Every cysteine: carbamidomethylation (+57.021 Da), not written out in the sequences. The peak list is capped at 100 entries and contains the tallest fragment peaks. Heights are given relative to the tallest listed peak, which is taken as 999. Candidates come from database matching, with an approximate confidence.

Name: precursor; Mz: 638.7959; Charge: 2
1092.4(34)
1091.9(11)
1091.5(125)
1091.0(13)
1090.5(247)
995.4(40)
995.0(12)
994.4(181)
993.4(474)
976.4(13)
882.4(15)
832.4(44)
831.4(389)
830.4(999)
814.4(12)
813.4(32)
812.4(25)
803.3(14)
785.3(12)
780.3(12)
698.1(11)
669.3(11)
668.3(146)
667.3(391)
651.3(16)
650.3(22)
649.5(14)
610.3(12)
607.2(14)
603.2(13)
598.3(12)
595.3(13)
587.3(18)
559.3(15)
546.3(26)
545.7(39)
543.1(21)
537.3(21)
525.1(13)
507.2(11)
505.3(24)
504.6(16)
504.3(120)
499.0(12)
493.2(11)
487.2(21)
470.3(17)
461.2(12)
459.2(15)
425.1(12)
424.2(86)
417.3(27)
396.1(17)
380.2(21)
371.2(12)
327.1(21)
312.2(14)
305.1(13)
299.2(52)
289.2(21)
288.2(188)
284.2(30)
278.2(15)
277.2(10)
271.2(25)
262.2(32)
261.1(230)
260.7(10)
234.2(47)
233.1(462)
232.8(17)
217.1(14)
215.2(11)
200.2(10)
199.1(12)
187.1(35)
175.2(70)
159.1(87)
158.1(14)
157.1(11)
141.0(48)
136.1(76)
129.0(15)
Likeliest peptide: GEPYYYSEIR
Probability: 99%
Mods: none; Theoretical neutral mass: 1275.5772 Da; Precursor error: +0.1 ppm; Source protein: Hemolysin-type calcium-binding region (Tery_0419, Q119E3); Protein's organism: Trichodesmium erythraeum; Stretches of unproven order: G1-E2
Peaks accounted for:
175.2	y1
288.2	y2
417.3	y3
504.3	y4
667.3	y5
830.4	y6
993.4	y7
1090.5	y8
545.7	y8^2
187.1	b2
284.2	b3
271.2	y2-NH3
487.2	y4-NH3
650.3	y5-NH3
812.4	y6-H2O
813.4	y6-NH3
159.1	a2
136.1	imm(Y)
668.3	y5 isotope
814.4	y6-NH3 isotope
831.4	y6 isotope
994.4	y7 isotope

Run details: The analysed material came from Trichodesmium erythraeum IMS101. Sample conditions: strain: IMS101. The digesting enzyme was trypsin. Note that the instrument was Orbitrap Fusion. Fragment masses are of low resolution, good to about 0.5 m/z.